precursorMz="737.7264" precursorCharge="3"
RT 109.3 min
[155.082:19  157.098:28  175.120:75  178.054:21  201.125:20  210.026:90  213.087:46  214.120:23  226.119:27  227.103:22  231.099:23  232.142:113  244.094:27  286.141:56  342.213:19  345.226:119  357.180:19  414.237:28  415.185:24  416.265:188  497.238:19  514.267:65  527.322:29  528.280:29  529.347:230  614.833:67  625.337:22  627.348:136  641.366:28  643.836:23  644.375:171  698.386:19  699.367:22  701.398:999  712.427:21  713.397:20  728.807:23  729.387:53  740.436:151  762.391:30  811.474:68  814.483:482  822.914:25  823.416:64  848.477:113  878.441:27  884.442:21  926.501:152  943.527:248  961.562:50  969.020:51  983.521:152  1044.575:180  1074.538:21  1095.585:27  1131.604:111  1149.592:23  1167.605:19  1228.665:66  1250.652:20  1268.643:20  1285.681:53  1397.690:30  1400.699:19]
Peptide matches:
1. VNKGDIIADGPSTELGDLALGR 99%
Molecular formula: C94H159N27O34; Theoretical neutral mass: 2210.1543 Da; Mass error: +1.4 ppm; Share of listed intensity explained: 82%; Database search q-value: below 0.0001
Peak identities:
[155.082:19(int GP)  157.098:28(n/a)  175.120:75(y1)  178.054:21(n/a)  201.125:20(n/a)  210.026:90(n/a)  213.087:46(int TE-H2O)  214.120:23(b2)  226.119:27(n/a)  227.103:22(n/a)  231.099:23(int TE)  232.142:113(y2)  244.094:27(int ADG)  286.141:56(int GDI)  342.213:19(b3)  345.226:119(y3)  357.180:19(int IADG)  414.237:28(int KGDI)  415.185:24(int PSTE)  416.265:188(y4)  497.238:19(b5-NH3)  514.267:65(b5)  527.322:29(n/a)  528.280:29(n/a)  529.347:230(y5)  614.833:67(y12++)  625.337:22(n/a)  627.348:136(b6)  641.366:28(n/a)  643.836:23(n/a)  644.375:171(y6)  698.386:19(n/a)  699.367:22(n/a)  701.398:999(y7)  712.427:21(n/a)  713.397:20(n/a)  728.807:23(n/a)  729.387:53(n/a)  740.436:151(b7)  762.391:30(n/a)  811.474:68(b8)  814.483:482(y8)  822.914:25(n/a)  823.416:64(n/a)  848.477:113(n/a)  878.441:27(n/a)  884.442:21(n/a)  926.501:152(b9)  943.527:248(y9)  961.562:50(n/a)  969.020:51(n/a)  983.521:152(b10)  1044.575:180(y10)  1074.538:21(n/a)  1095.585:27(n/a)  1131.604:111(y11)  1149.592:23(b12-H2O)  1167.605:19(b12)  1228.665:66(y12)  1250.652:20(b13-H2O)  1268.643:20(b13)  1285.681:53(y13)  1397.690:30(b14)  1400.699:19(y14)]

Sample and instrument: Protease for the digest: trypsin. Acquired on Q Exactive.